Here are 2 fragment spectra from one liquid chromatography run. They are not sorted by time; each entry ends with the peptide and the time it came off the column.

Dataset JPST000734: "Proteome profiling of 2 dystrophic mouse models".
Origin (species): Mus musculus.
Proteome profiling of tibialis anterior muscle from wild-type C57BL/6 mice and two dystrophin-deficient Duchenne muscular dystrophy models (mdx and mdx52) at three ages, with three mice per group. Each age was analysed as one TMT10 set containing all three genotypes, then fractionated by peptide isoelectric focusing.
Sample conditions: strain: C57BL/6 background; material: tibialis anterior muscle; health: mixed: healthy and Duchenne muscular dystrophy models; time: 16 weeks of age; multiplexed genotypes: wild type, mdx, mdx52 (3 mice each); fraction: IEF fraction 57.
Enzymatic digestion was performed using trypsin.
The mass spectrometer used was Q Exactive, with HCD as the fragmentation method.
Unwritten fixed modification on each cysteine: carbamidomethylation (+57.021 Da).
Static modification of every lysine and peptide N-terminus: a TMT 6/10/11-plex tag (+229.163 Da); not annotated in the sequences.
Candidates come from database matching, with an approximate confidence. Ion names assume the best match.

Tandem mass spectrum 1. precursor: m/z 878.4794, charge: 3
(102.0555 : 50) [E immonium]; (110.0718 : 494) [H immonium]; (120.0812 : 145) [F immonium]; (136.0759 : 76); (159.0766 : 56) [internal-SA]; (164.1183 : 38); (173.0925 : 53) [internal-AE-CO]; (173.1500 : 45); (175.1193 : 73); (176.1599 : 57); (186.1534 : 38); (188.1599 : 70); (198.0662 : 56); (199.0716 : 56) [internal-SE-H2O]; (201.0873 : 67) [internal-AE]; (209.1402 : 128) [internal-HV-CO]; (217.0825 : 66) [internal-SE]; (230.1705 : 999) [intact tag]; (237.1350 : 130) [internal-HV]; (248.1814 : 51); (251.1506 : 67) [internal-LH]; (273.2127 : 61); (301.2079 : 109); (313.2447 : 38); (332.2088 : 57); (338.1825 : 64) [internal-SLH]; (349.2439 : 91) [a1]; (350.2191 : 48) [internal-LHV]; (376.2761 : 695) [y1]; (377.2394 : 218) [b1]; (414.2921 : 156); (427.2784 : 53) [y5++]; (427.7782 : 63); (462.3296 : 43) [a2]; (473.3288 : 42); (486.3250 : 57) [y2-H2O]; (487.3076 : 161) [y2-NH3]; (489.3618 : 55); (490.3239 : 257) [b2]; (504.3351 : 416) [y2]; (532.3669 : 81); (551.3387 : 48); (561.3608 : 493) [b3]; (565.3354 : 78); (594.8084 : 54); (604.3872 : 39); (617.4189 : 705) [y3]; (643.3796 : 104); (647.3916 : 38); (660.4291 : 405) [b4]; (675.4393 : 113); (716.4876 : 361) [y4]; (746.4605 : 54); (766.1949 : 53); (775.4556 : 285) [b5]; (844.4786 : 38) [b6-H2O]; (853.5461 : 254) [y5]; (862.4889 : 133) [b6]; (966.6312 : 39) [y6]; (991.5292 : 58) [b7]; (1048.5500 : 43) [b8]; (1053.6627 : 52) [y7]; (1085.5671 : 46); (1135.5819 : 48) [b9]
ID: FLAVN(+0.98)SEGSAESSASLHVIQK, 99%
Eluted at 50.4 min

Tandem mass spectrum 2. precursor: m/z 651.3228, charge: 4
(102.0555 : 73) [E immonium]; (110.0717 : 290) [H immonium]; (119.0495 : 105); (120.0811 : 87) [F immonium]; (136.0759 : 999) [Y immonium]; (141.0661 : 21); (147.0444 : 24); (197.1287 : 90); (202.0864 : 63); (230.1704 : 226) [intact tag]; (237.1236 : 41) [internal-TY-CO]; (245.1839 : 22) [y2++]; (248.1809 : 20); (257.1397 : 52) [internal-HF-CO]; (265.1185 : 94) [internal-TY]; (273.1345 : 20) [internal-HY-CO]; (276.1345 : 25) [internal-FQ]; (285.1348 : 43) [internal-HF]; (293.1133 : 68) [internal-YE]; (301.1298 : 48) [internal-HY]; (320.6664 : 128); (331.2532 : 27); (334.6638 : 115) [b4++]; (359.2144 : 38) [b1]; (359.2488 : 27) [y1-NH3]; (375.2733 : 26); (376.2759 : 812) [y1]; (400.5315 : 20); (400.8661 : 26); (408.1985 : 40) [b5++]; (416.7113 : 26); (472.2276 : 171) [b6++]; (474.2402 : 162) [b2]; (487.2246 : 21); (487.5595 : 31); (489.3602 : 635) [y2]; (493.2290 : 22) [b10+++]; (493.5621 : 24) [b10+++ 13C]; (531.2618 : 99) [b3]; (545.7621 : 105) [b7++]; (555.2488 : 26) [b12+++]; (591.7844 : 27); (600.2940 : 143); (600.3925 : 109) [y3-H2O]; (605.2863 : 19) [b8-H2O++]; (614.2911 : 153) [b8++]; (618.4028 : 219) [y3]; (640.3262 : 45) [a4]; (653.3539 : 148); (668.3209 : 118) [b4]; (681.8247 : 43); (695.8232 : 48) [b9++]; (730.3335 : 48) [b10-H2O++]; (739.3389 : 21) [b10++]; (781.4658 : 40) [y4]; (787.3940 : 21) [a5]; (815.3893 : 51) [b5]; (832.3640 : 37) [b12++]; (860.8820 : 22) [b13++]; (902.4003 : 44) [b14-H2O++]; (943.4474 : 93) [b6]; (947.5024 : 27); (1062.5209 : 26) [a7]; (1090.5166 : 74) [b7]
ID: EN(+0.98)GHFQFHYSADGTYELK, 99%
Eluted at 42.6 min